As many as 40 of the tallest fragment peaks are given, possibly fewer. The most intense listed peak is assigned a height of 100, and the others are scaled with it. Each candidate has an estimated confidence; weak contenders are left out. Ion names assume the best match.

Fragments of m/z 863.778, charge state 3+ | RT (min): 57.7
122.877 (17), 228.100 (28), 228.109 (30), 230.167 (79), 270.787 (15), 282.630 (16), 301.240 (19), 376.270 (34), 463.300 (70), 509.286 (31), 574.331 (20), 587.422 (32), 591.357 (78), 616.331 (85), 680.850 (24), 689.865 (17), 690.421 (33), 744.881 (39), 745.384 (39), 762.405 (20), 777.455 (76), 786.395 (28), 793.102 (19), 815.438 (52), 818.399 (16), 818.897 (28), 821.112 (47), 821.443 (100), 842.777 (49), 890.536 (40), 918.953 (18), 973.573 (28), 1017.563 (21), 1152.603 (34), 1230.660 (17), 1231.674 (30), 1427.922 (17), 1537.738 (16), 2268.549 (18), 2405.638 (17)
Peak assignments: cleaved tag at 230.167, y1 at 376.270, y2 at 463.300, y3-NH3 at 574.331, y3 at 591.357, y4 at 690.421, y5 at 777.455, y6 at 890.536
Putative peptide: [TMT6plex]-M[Oxidation]SM[Oxidation]K[TMT6plex]EVDEQMLSVQSK[TMT6plex] 40%; [TMT6plex]-M[Oxidation]SMK[TMT6plex]EVDEQM[Oxidation]LSVQSK[TMT6plex] 35%; [TMT6plex]-MSM[Oxidation]K[TMT6plex]EVDEQM[Oxidation]LSVQSK[TMT6plex] 15%
Species: Mus musculus; Neutral mass: 2588.312 Da

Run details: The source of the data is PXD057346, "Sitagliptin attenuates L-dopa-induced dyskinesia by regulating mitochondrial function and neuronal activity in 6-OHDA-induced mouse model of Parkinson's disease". Species: Mus musculus. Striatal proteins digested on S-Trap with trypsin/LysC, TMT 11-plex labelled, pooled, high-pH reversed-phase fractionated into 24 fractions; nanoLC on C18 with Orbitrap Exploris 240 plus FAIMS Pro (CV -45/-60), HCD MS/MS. Experimental condition: run type: fraction series; material: striatum; mixed conditions: vehicle + L-dopa and sitagliptin + L-dopa; fraction: fraction 05. Enzyme used for proteolysis: trypsin. The peptide ions were fragmented by HCD; the mass spectrometer was Orbitrap Exploris 240.